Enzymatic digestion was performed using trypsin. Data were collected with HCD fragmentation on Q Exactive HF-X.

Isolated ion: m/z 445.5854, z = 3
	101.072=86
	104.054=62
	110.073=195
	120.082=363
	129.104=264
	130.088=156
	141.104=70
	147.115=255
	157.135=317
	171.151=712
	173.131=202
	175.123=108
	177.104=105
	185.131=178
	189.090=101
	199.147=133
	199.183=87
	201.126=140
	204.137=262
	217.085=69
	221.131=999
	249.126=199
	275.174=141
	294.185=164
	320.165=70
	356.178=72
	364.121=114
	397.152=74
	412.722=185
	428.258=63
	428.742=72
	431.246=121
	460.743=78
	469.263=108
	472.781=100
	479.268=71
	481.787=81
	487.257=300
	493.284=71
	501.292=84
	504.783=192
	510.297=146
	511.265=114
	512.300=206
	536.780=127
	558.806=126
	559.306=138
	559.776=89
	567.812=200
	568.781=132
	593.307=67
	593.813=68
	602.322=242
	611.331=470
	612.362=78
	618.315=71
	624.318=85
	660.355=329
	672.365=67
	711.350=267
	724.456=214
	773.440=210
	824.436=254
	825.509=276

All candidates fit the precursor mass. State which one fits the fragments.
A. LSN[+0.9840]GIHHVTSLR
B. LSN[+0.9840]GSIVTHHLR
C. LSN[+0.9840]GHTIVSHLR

C, which is LSN[+0.9840]GHTIVSHLR.

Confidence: 99%
Interpreted peaks: 110.073 -> immonium H; 173.131 -> a2; 175.123 -> y1; 201.126 -> b2; 397.152 -> int. SN[+0.9840]GH; 472.781 -> y8-H2O^2; 481.787 -> y8^2; 501.292 -> y9-H2O^2; 510.297 -> y9^2; 512.300 -> y4; 558.806 -> y10-H2O^2; 559.306 -> y10-H2O^2 M+1; 567.812 -> y10^2; 602.322 -> y11-H2O^2; 611.331 -> y11^2; 724.456 -> y6; 825.509 -> y7